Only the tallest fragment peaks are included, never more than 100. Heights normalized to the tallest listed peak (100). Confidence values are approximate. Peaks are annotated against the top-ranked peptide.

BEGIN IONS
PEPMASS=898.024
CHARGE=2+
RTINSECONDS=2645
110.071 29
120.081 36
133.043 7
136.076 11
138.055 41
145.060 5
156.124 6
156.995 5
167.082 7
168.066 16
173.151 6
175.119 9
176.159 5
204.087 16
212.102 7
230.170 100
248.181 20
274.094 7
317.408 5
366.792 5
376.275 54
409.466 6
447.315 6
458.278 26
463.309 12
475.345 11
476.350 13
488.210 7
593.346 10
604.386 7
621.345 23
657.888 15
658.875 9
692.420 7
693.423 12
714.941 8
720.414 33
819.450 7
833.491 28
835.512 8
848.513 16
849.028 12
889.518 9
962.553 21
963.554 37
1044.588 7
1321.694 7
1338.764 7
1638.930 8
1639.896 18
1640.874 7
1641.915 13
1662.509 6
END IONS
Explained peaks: 120.081: imm F, 136.076: imm Y, 230.170: whole tag, 376.275: y1, 458.278: b1, 475.345: y2, 488.210: internal PNFE, 593.346: a2, 604.386: y3, 621.345: b2, 692.420: a3, 720.414: b3, 833.491: b4, 889.518: precursor-NH3++, 962.553: y6, 1044.588: b6
Interpretation: [TMT6plex]-K[Succinyl]YVLPNFEVK[TMT6plex] [0.90]
Molecular formula: C80[13C]8H137N15[15N]2O22
Theoretical neutral mass: 1794.0333 Da
Order taken from the database: P5-N6

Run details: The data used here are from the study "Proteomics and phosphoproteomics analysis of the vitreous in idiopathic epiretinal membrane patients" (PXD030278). Material from Homo sapiens was analysed. Conditions of this sample: material: vitreous humor. Digestion protease: trypsin. Which instrument and fragmentation? Orbitrap Exploris 480 and HCD.